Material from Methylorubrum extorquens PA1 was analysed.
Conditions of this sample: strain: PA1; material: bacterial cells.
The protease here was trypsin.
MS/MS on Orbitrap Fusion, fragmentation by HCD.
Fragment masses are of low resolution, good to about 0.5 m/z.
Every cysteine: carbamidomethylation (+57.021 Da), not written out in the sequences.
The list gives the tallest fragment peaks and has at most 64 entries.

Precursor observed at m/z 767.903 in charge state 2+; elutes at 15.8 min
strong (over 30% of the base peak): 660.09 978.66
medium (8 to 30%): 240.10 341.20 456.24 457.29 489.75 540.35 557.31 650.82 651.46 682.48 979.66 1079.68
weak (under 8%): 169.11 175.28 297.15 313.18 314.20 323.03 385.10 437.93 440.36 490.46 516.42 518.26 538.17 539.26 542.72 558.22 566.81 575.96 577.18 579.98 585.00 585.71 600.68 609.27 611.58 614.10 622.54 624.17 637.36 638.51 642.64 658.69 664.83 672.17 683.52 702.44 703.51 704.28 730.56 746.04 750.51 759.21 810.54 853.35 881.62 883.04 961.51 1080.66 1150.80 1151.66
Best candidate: TDPAATPAQPKPNAR, secure
Mods: none; Chemical formula: C65H107N21O22; Monoisotopic mass: 1533.7900 Da; Bond coverage: 10 of 14
Identified fragments:
y1: 175.28
y4: 457.29
y6: 682.48
y7: 810.54
y8: 881.62
y9: 978.66
y9²⁺: 489.75
y10: 1079.68
y11: 1150.80
y11²⁺: 575.96
y13²⁺: 660.09
b3: 314.20
b5: 456.24
b6: 557.31
y4-NH3: 440.36
y9-NH3: 961.51
b6-H2O: 539.26
y10²⁺ or b6-NH3: 540.35
b6+i: 558.22
y6+i: 683.52
y9+i: 979.66
y10+i: 1080.66
y11+i: 1151.66